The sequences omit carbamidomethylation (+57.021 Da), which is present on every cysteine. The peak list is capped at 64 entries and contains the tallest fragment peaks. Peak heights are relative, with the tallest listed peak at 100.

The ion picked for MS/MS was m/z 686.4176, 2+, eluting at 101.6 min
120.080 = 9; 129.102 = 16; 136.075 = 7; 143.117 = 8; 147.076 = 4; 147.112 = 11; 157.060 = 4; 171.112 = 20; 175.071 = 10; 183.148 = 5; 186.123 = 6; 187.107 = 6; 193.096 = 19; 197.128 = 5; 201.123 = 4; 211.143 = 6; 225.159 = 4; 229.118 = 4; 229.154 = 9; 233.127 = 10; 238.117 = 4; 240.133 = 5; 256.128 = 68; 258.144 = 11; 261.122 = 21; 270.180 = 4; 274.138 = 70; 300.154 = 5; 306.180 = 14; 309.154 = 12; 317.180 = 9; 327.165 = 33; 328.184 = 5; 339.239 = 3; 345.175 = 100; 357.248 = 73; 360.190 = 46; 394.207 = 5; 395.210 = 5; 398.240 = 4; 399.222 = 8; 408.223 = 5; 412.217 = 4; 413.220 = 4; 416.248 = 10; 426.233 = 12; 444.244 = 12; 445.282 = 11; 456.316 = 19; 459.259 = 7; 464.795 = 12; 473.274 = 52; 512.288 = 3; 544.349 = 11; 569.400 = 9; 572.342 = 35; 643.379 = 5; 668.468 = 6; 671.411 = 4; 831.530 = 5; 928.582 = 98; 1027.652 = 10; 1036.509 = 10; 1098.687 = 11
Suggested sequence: SSVAVPYVIVPLK
P(correct): 0.99
Formula: C66H110N14O17
Backbone bonds with an ion: 10 of 12
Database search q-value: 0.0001
Protein: Complement C3 (C3, Q2UVX4)
Residues: 891-903
Residues whose order the peaks leave open: P11-L12
Fragment ions:
120.080 = 9 [unknown]; 129.102 = 16 [y1-H2O]; 136.075 = 7 [Y immonium]; 143.117 = 8 [VA-CO internal]; 147.076 = 4 [a2]; 147.112 = 11 [y1]; 157.060 = 4 [b2-H2O]; 171.112 = 20 [VA internal]; 175.071 = 10 [b2]; 183.148 = 5 [PL-CO internal]; 186.123 = 6 [unknown]; 187.107 = 6 [SV internal]; 193.096 = 19 [unknown]; 197.128 = 5 [VP internal]; 201.123 = 4 [unknown]; 211.143 = 6 [PL internal]; 225.159 = 4 [unknown]; 229.118 = 4 [unknown]; 229.154 = 9 [unknown]; 233.127 = 10 [PY-CO internal]; 238.117 = 4 [unknown]; 240.133 = 5 [SVA-H2O internal]; 256.128 = 68 [b3-H2O]; 258.144 = 11 [SVA internal]; 261.122 = 21 [PY internal]; 270.180 = 4 [VAV internal]; 274.138 = 70 [b3]; 300.154 = 5 [unknown]; 306.180 = 14 [unknown]; 309.154 = 12 [unknown]; 317.180 = 9 [a4]; 327.165 = 33 [b4-H2O]; 328.184 = 5 [unknown]; 339.239 = 3 [y3-H2O]; 345.175 = 100 [b4]; 357.248 = 73 [y3]; 360.190 = 46 [VPY internal]; 394.207 = 5 [unknown]; 395.210 = 5 [unknown]; 398.240 = 4 [unknown]; 399.222 = 8 [unknown]; 408.223 = 5 [unknown]; 412.217 = 4 [unknown]; 413.220 = 4 [unknown]; 416.248 = 10 [a5]; 426.233 = 12 [b5-H2O]; 444.244 = 12 [b5]; 445.282 = 11 [unknown]; 456.316 = 19 [y4]; 459.259 = 7 [VPYV internal]; 464.795 = 12 [y8++]; 473.274 = 52 [PYVI internal]; 512.288 = 3 [unknown]; 544.349 = 11 [unknown]; 569.400 = 9 [y5]; 572.342 = 35 [PYVIV internal]; 643.379 = 5 [unknown]; 668.468 = 6 [y6]; 671.411 = 4 [unknown]; 831.530 = 5 [y7]; 928.582 = 98 [y8]; 1027.652 = 10 [y9]; 1036.509 = 10 [unknown]; 1098.687 = 11 [y10]

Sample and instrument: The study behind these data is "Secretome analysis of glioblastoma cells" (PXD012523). Sampled organism(s): Homo sapiens. Enzyme: trypsin. Instrument = Q Exactive; fragmentation = HCD.